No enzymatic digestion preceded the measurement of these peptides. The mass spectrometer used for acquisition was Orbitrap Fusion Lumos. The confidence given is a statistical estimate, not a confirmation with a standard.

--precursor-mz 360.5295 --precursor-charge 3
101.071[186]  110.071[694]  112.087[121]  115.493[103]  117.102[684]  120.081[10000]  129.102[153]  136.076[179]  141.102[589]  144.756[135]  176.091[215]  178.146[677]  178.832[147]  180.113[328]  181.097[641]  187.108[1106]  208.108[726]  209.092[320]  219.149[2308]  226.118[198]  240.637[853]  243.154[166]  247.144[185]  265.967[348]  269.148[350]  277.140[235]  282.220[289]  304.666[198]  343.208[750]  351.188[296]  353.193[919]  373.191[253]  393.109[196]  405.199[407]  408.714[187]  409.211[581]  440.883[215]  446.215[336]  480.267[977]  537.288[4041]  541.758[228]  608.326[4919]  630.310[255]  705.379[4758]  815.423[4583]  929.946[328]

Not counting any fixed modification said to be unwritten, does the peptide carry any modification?
No.

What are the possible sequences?
FVQPAGHRPA (99%)

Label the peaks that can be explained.
101.071: imm(Q) | 110.071: imm(H) | 112.087: imm(R-17) | 120.081: imm(F) | 187.108: y2 | 219.149: a2 | 226.118: internal-QP | 240.637: y4(2+) | 247.144: b2 | 269.148: y5(2+) | 304.666: y6(2+) | 343.208: y3 | 351.188: internal-GHR | 353.193: y7(2+) | 480.267: y4 | 537.288: y5 | 608.326: y6 | 705.379: y7

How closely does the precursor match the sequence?
Error in ppm: -0.5 (calculated m/z 360.5297).

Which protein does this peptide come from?
Proprotein convertase subtilisin/kexin type 7 (PCSK7, Q16549), residues 98 to 107.